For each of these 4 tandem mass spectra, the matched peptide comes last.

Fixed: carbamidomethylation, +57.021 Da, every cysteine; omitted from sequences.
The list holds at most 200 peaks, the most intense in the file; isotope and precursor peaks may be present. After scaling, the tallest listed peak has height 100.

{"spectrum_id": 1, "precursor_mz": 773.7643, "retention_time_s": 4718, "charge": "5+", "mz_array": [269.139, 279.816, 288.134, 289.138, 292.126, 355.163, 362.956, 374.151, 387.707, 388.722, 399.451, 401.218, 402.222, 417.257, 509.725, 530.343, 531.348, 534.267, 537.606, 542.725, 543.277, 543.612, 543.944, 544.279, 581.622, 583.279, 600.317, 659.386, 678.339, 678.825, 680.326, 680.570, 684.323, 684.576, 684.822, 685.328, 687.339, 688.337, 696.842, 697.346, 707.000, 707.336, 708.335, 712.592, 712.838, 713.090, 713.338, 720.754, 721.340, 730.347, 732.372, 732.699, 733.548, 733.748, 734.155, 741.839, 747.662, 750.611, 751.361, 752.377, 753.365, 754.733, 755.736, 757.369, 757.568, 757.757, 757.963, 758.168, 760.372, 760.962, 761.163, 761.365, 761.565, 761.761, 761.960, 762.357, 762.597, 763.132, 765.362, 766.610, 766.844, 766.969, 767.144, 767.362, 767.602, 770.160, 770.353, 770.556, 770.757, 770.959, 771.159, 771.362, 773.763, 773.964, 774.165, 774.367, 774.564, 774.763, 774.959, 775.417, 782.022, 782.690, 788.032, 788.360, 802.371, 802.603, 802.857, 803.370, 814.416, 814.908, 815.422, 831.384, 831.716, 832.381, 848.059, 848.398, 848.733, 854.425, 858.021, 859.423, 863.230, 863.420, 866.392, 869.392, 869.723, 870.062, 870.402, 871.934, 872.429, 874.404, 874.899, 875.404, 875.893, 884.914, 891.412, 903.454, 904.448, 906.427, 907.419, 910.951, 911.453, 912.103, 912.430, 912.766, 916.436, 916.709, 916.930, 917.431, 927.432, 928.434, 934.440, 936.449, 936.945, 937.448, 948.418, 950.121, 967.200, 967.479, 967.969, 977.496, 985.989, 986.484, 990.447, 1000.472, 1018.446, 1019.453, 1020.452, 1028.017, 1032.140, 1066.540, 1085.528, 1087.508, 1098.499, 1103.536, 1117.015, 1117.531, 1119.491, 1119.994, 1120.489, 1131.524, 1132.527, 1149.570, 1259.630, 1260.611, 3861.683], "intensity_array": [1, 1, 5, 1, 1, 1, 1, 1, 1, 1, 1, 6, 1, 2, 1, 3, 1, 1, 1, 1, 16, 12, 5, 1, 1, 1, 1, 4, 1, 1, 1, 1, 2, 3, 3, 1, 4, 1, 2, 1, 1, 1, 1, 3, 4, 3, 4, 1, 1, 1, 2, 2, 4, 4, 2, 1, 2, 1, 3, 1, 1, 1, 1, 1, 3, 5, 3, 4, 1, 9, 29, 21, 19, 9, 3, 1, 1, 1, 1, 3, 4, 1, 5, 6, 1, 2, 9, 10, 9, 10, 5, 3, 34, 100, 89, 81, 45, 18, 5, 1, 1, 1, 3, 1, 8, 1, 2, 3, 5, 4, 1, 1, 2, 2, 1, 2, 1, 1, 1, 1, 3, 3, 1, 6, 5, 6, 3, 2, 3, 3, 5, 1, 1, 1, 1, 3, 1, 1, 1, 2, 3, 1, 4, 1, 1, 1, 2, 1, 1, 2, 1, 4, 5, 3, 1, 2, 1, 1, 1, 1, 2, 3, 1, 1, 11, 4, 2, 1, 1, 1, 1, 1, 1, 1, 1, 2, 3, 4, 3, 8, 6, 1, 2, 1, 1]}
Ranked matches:
- SDQSRLDSELKNMQDM[+15.9949]VEDYRNKYEDEINKR: probable, 95%
Monoisotopic mass: 3863.7690 Da
Explained intensity: 69%
Bonds covered: 17 of 30
Peak labels:
417.26  y3
530.34  y4
659.39  y5
387.71  y6²⁺
903.45  y7
814.42  y12²⁺
543.28  y12³⁺
871.93  y13²⁺
581.62  y13³⁺
936.45  y14²⁺
985.99  y15²⁺
1117.02  y17²⁺
831.38  y19³⁺
869.39  y20³⁺
912.10  y21³⁺
687.34  b6
802.37  b7
1018.45  b9
509.73  b9²⁺
1131.52  b10
1259.63  b11
874.40  b15²⁺
583.28  b15³⁺
1119.49  b19²⁺
863.42  y13-NH3²⁺
927.43  y14-H2O²⁺
678.34  b12-H2O²⁺
678.83  b12-NH3²⁺
990.45  a9
1103.54  a10
760.96  precursor-CH4SO⁵⁺
770.16  precursor-H2O⁵⁺
770.35  precursor-NH3⁵⁺
773.76  precursor⁵⁺
374.15  int. NMQ
531.35  y4 isotope
543.61  y12³⁺ isotope
543.94  y12³⁺ 2nd isotope
544.28  y12³⁺ 3rd isotope
688.34  b6 isotope
761.16  precursor-CH4SO⁵⁺ isotope
761.37  precursor-CH4SO⁵⁺ 2nd isotope
761.57  precursor-CH4SO⁵⁺ 3rd isotope
770.56  precursor-NH3⁵⁺ isotope
770.76  precursor-NH3⁵⁺ 2nd isotope
770.96  precursor-NH3⁵⁺ 3rd isotope
773.96  precursor⁵⁺ isotope
774.17  precursor⁵⁺ 2nd isotope
774.37  precursor⁵⁺ 3rd isotope
803.37  b7 isotope
831.72  y19³⁺ isotope
869.72  y20³⁺ isotope
870.06  y20³⁺ 2nd isotope
870.40  y20³⁺ 3rd isotope
872.43  y13²⁺ isotope
874.90  b15²⁺ isotope
875.40  b15²⁺ 2nd isotope
936.95  y14²⁺ isotope
937.45  y14²⁺ 2nd isotope
986.48  y15²⁺ isotope
1019.45  b9 isotope
1020.45  b9 2nd isotope
1119.99  b19²⁺ isotope
1120.49  b19²⁺ 2nd isotope
1132.53  b10 isotope

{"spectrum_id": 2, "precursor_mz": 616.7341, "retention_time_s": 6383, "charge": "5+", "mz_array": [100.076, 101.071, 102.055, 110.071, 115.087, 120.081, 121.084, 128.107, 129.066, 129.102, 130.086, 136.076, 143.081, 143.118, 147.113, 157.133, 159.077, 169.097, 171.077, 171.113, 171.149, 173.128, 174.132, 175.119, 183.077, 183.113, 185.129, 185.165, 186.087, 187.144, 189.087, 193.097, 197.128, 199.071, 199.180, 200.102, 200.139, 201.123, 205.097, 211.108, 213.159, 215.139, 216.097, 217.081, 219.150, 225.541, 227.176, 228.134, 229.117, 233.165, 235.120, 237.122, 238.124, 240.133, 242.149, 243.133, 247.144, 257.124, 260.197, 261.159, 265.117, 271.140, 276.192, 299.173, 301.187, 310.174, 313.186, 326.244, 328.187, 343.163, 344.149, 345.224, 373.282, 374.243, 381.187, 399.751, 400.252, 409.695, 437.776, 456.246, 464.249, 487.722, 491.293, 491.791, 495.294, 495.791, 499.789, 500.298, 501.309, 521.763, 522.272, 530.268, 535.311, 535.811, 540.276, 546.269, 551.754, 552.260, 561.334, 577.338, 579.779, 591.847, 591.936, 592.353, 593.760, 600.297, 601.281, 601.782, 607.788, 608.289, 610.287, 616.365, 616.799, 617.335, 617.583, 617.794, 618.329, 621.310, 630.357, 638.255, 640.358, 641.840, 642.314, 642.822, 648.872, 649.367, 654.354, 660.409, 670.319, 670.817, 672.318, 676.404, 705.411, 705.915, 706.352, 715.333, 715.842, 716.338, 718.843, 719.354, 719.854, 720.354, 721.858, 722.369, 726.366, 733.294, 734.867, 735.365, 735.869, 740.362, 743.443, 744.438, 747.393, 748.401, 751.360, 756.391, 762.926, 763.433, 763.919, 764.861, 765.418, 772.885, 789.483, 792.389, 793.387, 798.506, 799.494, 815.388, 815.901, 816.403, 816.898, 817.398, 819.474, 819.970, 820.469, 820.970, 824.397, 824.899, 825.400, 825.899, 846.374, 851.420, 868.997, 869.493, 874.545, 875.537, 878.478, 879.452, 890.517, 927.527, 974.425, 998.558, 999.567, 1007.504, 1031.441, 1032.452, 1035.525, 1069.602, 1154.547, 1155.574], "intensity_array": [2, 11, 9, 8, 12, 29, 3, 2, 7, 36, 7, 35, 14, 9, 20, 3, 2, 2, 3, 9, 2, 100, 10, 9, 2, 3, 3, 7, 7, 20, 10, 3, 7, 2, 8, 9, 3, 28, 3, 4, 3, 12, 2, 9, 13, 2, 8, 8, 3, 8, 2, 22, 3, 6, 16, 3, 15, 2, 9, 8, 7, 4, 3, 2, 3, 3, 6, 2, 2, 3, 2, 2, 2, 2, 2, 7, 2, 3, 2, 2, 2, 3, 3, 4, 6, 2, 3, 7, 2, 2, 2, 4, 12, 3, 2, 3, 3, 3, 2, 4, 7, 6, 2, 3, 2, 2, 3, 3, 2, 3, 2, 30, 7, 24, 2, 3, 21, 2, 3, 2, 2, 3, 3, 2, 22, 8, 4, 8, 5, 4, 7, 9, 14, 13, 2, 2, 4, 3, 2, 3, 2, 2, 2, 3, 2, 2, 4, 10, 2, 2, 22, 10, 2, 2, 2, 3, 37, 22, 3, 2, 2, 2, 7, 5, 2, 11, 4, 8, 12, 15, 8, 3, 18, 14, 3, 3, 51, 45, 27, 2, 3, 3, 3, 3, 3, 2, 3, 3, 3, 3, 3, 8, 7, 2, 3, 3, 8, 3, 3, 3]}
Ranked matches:
- AAVAGEDGRM[+15.9949]IAGQVLDINLAAEPKVNRGK: confident, 99%
Monoisotopic mass: 3078.6244 Da
Explained intensity: 28%
Bonds covered: 17 of 29
Peak labels:
147.11  y1
798.51  y7
399.75  y7²⁺
927.53  y8
998.56  y9
499.79  y9²⁺
1069.60  y10
535.31  y10²⁺
591.85  y11²⁺
648.87  y12²⁺
705.41  y13²⁺
762.93  y14²⁺
819.47  y15²⁺
869.00  y16²⁺
143.08  b2
242.15  b3
313.19  b4
974.43  b10
487.72  b10²⁺
579.78  b12²⁺
608.29  b13²⁺
672.32  b14²⁺
721.86  b15²⁺
129.10  y1-H2O
130.09  y1-NH3
640.36  y12-NH3²⁺
115.09  a2
228.13  int. VAG
257.12  int. AGQ
299.17  int. NLA
328.19  int. VLD
456.25  int. QVLD
101.07  Q immonium
102.06  E immonium
400.25  y7²⁺ isotope
535.81  y10²⁺ isotope
592.35  y11²⁺ isotope
705.92  y13²⁺ isotope
763.43  y14²⁺ isotope
819.97  y15²⁺ isotope
820.47  y15²⁺ 2nd isotope
820.97  y15²⁺ 3rd isotope
869.49  y16²⁺ isotope
999.57  y9 isotope

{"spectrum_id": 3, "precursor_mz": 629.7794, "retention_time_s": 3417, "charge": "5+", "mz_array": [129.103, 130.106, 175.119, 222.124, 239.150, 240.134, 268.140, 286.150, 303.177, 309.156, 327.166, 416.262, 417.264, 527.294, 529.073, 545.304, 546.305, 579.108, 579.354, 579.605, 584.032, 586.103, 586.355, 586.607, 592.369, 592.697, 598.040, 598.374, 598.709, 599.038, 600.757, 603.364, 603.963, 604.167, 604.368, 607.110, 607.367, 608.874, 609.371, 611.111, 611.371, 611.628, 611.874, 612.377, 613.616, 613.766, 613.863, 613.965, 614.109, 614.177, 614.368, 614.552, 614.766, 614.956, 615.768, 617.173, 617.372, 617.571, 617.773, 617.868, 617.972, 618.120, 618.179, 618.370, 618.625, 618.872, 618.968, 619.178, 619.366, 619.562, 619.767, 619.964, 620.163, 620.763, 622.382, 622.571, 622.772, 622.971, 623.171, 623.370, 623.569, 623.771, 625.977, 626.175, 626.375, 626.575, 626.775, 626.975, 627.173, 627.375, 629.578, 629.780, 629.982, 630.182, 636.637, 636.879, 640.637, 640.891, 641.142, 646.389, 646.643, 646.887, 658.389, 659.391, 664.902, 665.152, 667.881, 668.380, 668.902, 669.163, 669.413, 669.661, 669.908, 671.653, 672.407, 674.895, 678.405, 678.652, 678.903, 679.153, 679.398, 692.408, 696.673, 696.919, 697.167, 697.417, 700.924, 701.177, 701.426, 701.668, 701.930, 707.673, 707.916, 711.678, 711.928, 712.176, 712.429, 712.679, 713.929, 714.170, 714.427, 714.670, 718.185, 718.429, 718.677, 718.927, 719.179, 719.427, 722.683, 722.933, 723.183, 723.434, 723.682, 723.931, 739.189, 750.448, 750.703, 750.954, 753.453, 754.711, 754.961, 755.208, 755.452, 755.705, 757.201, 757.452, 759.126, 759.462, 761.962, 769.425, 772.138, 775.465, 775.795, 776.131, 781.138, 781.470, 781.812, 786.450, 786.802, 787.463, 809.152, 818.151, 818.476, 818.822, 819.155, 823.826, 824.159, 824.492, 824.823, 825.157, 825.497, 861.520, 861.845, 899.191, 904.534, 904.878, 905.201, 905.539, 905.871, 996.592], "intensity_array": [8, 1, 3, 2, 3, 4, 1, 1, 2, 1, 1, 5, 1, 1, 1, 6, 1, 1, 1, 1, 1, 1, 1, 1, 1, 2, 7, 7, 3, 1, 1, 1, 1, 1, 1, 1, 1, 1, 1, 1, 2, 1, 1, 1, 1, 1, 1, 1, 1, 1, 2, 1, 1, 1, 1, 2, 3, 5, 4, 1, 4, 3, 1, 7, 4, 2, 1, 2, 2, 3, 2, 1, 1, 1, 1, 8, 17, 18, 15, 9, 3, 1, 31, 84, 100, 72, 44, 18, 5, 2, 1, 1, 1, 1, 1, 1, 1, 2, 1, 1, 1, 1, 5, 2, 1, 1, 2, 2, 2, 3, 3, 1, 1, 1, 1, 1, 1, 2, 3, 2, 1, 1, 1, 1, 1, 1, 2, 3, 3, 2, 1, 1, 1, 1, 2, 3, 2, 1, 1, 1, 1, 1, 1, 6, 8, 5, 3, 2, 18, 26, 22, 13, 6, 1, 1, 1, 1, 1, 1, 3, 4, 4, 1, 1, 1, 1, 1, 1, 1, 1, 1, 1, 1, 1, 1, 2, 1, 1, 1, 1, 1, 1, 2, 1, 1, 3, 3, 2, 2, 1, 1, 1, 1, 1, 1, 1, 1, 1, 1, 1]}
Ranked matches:
- QKSQLQRLLQELRRRLTPLQLEIQR as its M+1 isotope: probable, 90%
Monoisotopic mass: 3142.8527 Da
Explained intensity: 50%
Bonds covered: 11 of 24
Peak labels:
175.12  y1
303.18  y2
416.26  y3
545.30  y4
658.39  y5
786.45  y6
996.59  y8
761.96  y12²⁺
598.04  y14³⁺
759.13  y18³⁺
603.96  y24⁵⁺
286.15  y2-NH3
527.29  y4-H2O
769.43  y6-NH3
753.45  y12-NH3²⁺
239.15  b2-H2O
240.13  b2-NH3
327.17  b3-NH3
603.36  b10-H2O²⁺
667.88  b11-H2O²⁺
625.98  precursor-H2O⁵⁺
626.18  precursor-NH3⁵⁺
629.58  precursor⁵⁺
417.26  y3 isotope
546.31  y4 isotope
598.37  y14³⁺ isotope
598.71  y14³⁺ 2nd isotope
599.04  y14³⁺ 3rd isotope
604.17  y24⁵⁺ isotope
604.37  y24⁵⁺ 2nd isotope
626.38  precursor-NH3⁵⁺ isotope
626.58  precursor-NH3⁵⁺ 2nd isotope
626.78  precursor-NH3⁵⁺ 3rd isotope
629.78  precursor⁵⁺ isotope
629.98  precursor⁵⁺ 2nd isotope
630.18  precursor⁵⁺ 3rd isotope
659.39  y5 isotope
668.38  b11-H2O²⁺ isotope
759.46  y18³⁺ isotope

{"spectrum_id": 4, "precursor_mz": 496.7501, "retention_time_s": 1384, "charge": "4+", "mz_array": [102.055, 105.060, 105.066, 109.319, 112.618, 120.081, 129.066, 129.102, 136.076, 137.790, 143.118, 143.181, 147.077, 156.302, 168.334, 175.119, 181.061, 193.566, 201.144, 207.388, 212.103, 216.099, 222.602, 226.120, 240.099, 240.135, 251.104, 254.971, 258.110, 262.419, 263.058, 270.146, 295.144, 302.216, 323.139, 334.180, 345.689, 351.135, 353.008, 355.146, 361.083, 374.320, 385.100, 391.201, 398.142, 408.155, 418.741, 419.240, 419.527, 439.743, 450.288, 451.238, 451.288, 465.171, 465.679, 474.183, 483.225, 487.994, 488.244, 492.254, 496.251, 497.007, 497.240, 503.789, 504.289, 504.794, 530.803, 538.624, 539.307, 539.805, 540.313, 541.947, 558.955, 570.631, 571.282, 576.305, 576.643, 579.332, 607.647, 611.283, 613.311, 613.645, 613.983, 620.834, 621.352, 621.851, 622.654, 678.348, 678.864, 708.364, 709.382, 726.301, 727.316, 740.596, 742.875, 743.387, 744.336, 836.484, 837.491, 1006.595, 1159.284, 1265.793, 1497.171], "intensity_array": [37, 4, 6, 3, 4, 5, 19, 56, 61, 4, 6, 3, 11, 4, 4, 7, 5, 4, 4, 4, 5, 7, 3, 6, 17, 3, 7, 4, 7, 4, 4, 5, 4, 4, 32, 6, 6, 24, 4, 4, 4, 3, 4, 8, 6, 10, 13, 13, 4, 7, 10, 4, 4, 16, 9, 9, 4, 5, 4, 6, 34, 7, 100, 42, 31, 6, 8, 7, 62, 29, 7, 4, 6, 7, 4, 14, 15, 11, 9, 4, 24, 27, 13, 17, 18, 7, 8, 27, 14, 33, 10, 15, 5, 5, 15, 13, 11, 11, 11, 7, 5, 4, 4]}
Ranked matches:
- [+42.0106]-SQNKEDYAGLKEEFRK: confident, 99%
Monoisotopic mass: 1982.9698 Da
Explained intensity: 47%
Bonds covered: 10 of 15
Peak labels:
450.29  y3
579.33  y4
708.36  y5
418.74  y6²⁺
503.79  y8²⁺
539.31  y9²⁺
620.83  y10²⁺
678.35  y11²⁺
742.88  y12²⁺
576.31  y14³⁺
258.11  b2
129.10  y1-H2O
345.69  y5-H2O²⁺
530.80  y9-NH3²⁺
240.10  b2-H2O
483.23  b4-NH3
611.28  b5-H2O
726.30  b6-H2O
102.06  a1
492.25  precursor-H2O⁴⁺
129.07  int. AG
120.08  F immonium
136.08  Y immonium
419.24  y6²⁺ isotope
451.29  y3 isotope
504.29  y8²⁺ isotope
504.79  y8²⁺ 2nd isotope
539.81  y9²⁺ isotope
576.64  y14³⁺ isotope

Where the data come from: Sample origin: Homo sapiens. Digest: trypsin. Peptides were fragmented with HCD.